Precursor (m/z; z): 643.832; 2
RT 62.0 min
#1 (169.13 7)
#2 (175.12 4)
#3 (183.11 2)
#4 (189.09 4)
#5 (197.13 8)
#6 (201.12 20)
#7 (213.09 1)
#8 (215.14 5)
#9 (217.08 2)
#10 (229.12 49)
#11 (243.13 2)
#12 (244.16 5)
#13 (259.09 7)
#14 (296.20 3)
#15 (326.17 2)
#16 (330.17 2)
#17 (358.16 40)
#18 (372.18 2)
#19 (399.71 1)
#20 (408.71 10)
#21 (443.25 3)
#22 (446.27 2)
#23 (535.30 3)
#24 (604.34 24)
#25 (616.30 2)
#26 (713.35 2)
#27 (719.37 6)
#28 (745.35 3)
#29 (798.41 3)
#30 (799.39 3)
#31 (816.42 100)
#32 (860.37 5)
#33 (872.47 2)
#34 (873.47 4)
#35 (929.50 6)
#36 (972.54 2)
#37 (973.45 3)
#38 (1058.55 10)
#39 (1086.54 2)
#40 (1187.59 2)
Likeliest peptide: VEEIPDGTALSR
Reliability: 99%
Modifications: none; Share of listed intensity explained: 83%; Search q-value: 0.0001; Order taken from the database: G7-T8, A9-S11
Peak assignments: 175.12: y1 | 201.12: a2 | 213.09: int PD | 215.14: int EI-CO | 229.12: b2 | 243.13: int EI | 259.09: int EE | 326.17: int IPD | 330.17: a3 | 358.16: b3 | 372.18: int EEI | 399.71: y8-H2O 2+ | 408.71: y8 2+ | 446.27: y4 | 604.34: y6 | 719.37: y7 | 798.41: y8-H2O | 799.39: y8-NH3 | 816.42: y8 | 929.50: y9 | 1058.55: y10 | 1187.59: y11

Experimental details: Source organism: Marchantia polymorpha. The peptides result from digestion with trypsin. The measurements used Orbitrap Exploris 480 as the mass spectrometer and HCD for fragmentation.